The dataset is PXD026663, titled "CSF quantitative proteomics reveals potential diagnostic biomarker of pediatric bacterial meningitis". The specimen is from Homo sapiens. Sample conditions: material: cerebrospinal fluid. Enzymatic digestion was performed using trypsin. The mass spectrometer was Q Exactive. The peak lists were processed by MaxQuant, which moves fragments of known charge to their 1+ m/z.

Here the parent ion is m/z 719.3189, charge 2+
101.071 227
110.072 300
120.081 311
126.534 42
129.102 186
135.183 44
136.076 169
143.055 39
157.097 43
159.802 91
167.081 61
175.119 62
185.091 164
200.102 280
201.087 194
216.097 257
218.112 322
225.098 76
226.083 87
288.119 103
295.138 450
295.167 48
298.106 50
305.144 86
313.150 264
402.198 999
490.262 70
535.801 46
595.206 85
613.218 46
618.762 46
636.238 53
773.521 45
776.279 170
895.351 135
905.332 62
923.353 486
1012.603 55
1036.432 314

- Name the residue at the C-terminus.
  Alanine (A)

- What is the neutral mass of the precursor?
  Mass (neutral) 1436.623 Da, computed as (m/z − 1.00728) × 2.

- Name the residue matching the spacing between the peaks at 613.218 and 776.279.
  Observed 163.061, residue mass 163.063, matched to tyrosine (Y).

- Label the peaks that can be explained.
  immonium Q 101.071, immonium H 110.072, immonium F 120.081, immonium Y 136.076, internal-PS-CO 157.097, internal-PS-H2O 167.081, internal-PS 185.091, y2-H2O 200.102, y2-NH3 201.087, internal-SQ 216.097, y2 218.112, b2 225.098, y3-NH3 288.119, internal-PSQ-H2O 295.138, b6-H2O^2 298.106, y3 305.144, internal-PSQ 313.150, y4 402.198, b6-H2O 595.206, b6 613.218, b7 776.279, a8 895.351, b8-H2O 905.332, b8 923.353, b9 1036.432

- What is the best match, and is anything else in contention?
  HSASDDYFIPSQA (0.99)

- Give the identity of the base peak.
  The peak at m/z 402.198 is the ion y4, which here means the last 4 residues (PSQA), charge 1+.

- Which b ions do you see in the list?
  b2, b6, b7, b8 and b9.

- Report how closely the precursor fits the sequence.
  The m/z calculates to 719.3177, so the error is +1.7 ppm.

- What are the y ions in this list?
  y2, y3 and y4.